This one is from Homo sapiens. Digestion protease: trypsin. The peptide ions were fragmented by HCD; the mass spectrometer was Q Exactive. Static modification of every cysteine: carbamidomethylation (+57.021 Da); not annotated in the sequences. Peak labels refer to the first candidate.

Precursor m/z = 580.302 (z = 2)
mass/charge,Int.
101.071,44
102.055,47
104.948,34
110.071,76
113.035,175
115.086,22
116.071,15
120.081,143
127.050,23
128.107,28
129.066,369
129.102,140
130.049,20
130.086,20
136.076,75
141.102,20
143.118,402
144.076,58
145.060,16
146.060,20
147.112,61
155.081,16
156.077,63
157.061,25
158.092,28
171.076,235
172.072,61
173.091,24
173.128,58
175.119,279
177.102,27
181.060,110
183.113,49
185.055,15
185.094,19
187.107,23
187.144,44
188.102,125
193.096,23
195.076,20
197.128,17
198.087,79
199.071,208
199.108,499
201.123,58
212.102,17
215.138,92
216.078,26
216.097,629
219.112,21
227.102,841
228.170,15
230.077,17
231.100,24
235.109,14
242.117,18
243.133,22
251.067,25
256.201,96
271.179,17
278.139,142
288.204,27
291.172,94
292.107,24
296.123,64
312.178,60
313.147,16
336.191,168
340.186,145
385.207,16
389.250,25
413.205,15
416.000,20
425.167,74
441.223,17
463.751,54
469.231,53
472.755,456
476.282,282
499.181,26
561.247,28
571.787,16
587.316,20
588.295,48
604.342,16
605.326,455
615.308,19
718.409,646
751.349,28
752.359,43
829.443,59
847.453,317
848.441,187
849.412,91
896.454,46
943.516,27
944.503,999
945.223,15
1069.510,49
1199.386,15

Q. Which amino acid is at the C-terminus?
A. R = arginine.

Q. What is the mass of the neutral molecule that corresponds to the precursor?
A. Multiplying (m/z − 1.00728) by 2 gives a neutral mass of 1158.589 Da.

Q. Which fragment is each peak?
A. 102.055 is E immonium, 158.092 is y1-17, 175.119 is y1, 187.144 is int(TL-28), 188.102 is a2, 197.128 is int(TL-18), 198.087 is b2-18, 199.071 is b2-17, 199.108 is int(PE-28), 212.102 is int(NP), 215.138 is int(TL), 216.097 is b2, 227.102 is int(PE), 243.133 is int(EI), 271.179 is y2-17, 288.204 is y2, 296.123 is b3-17, 313.147 is b3, 340.186 is int(PEI), 389.250 is y3, 425.167 is b4-17, 463.751 is y8-18^2, 469.231 is int(PEIQ(+0.98)), 472.755 is y8^2, 476.282 is y4, 571.787 is p-17^2, 587.316 is y5-18, 588.295 is y5-17, 605.326 is y5, 718.409 is y6, 829.443 is y7-18, 847.453 is y7, 944.503 is y8

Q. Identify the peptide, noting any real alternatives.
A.
- TNPEIQ(+0.98)STLR - confident, 99%

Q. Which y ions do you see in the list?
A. y1, y2, y3, y4, y5, y6, y7 and y8.

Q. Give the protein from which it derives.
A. Caspase-14 (CASP14, P31944), residues 227 to 236.

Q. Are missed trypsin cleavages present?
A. Zero missed sites.